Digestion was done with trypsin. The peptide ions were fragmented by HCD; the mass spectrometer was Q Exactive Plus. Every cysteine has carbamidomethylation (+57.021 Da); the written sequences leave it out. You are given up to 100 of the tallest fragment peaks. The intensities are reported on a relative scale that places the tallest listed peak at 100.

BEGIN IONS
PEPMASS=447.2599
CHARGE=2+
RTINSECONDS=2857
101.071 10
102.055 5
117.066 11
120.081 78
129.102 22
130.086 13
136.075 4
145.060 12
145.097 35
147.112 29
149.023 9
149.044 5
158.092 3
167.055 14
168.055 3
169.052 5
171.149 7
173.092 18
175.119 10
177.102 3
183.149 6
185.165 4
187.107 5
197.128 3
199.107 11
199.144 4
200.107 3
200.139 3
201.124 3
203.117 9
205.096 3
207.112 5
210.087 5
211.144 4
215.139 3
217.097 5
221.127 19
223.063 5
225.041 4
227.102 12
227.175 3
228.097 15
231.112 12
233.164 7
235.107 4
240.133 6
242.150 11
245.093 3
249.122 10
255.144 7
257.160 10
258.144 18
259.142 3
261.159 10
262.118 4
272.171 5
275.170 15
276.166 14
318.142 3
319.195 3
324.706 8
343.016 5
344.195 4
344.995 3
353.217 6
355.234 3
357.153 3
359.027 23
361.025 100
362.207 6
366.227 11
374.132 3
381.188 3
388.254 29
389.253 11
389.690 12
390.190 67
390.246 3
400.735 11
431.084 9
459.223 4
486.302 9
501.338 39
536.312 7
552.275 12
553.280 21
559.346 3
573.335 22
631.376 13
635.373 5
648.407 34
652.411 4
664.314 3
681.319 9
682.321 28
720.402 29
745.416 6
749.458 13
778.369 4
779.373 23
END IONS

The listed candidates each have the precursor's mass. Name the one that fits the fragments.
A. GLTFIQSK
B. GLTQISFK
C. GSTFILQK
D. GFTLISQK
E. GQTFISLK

Candidate C. b and y ions matched in the spectrum: 2 for A, 2 for B, 8 for C, 4 for D and 1 for E.

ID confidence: 0.99
Peak annotations: 120.08 (Imm-F), 501.34 (y4), 648.41 (y5), 147.11 (y1), 388.25 (y3), 129.10 (y1-18), 258.14 (y2-17), 275.17 (y2), 228.10 (b3-18), 749.46 (y6), 130.09 (y1-17), 631.38 (y5-17), 145.06 (b2), 366.23 (y6-18(2+)), 117.07 (a2), 101.07 (Imm-Q), 257.16 (y2-18), 324.71 (y5(2+)), 362.21 (internal TFI), 344.20 (internal TFI-18), 355.23 (internal ILQ)